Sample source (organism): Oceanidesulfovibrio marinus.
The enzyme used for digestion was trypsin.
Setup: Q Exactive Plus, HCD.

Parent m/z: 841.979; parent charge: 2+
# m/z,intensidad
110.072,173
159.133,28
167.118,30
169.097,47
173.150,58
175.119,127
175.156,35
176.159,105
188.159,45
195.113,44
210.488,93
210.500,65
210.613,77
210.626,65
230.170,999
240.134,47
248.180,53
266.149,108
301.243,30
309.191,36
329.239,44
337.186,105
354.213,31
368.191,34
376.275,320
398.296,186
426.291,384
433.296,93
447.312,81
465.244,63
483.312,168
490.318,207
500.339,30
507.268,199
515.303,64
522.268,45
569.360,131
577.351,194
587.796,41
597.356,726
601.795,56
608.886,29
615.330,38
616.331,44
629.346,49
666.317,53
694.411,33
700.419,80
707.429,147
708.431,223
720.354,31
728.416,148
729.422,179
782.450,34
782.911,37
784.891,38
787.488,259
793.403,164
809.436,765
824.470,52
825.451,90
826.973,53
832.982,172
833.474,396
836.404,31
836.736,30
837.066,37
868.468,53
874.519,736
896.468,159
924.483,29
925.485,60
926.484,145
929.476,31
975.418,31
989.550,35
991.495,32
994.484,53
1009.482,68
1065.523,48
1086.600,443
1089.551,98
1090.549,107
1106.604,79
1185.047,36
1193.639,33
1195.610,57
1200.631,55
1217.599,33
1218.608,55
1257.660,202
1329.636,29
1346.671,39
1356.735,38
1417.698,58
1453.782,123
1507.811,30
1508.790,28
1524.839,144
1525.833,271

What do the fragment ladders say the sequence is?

Precursor (2+) at m/z 841.979: neutral mass 1681.943 Da.

y ions in order from the C-terminus, measured from water plus a proton (19.018):
y1 376.275: +357.257 = K(+229.16)
y2 433.296: +57.021 = G
y3 490.318: +57.022 = G
y4 577.351: +87.033 = S
y6 787.488: +210.137 = possibly L/I + P (order not shown)
y7 874.519: +87.031 = S
y8 989.550: +115.031 = D
y9 1086.600: +97.050 = P
y11 1257.660: +171.060 = possibly G + N (order not shown)
y12 1356.735: +99.075 = V
Spacing between the final y ion and MH+: 326.22 = P with the terminal +229.16

The b ions, taken from the N-terminus, build up from a proton (1.007):
b2 426.291: +425.284 = possibly P + V, after taking off the terminal +229.16 (order not shown)
b3 483.312: +57.021 = G
b4 597.356: +114.044 = N
b5 694.411: +97.055 = P
b6 809.436: +115.025 = D
b7 896.468: +87.032 = S
b9 1106.604: +210.136 = possibly L/I + P (order not shown)
b10 1193.639: +87.035 = S
From the end of the b ladder to the whole peptide (MH+, less water): 471.30 = possibly K(+229.16) + N (order not shown)

These singly charged ions give only part of the sequence: (+229.16)-PVGNPDS[210.136 Da]SGGK(+229.16).

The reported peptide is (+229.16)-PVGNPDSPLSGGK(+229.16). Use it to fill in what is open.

210.136 = PL (calculated 210.137)
The whole peptide comes to 1681.940 Da, against 1681.943 measured.

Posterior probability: 99%
Peak labels: [(376.275, "y1"), (433.296, "y2"), (490.318, "y3"), (577.351, "y4"), (787.488, "y6"), (874.519, "y7"), (989.550, "y8"), (1086.600, "y9"), (1257.660, "y11"), (1356.735, "y12"), (426.291, "b2"), (483.312, "b3"), (597.356, "b4"), (694.411, "b5"), (809.436, "b6"), (896.468, "b7"), (1106.604, "b9"), (1193.639, "b10"), (398.296, "a2"), (569.360, "a4"), (868.468, "a7"), (368.191, "int VGNP"), (230.170, "whole tag")]